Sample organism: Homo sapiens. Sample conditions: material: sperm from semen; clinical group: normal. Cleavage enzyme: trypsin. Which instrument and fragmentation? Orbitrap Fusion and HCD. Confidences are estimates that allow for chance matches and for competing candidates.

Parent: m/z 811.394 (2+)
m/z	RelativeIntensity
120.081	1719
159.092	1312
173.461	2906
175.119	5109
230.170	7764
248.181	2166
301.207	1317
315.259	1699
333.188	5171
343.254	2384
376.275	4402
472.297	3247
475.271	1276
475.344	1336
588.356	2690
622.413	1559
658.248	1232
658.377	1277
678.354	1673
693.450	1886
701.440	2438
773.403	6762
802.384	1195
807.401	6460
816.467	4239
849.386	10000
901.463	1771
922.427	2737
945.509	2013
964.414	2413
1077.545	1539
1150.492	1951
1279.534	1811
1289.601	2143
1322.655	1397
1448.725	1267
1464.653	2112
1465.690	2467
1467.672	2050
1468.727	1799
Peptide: (tmt)-IEWN(deam)GAWSDSAR
Assignment confidence: almost certain, 99%
Alternatives: none
Calculated mass: 1620.7735 Da
Intensity explained: 51%
Cleavages seen: 7 of 11
Protein: Calpain-11 (CAPN11, Q9UMQ6)
Location: 325-336
Order taken from the database: G5-A6, W7-D9, S10-A11
Peak annotations: 175.119 y1, 333.188 y3, 849.386 y8, 964.414 y9, 1150.492 y10, 1279.534 y11, 343.254 b1, 472.297 b2, 658.377 b3, 773.403 b4, 901.463 b6, 1289.601 b9, 315.259 a1, 802.384 p-H2O++, 159.092 imm(W), 230.170 tag ion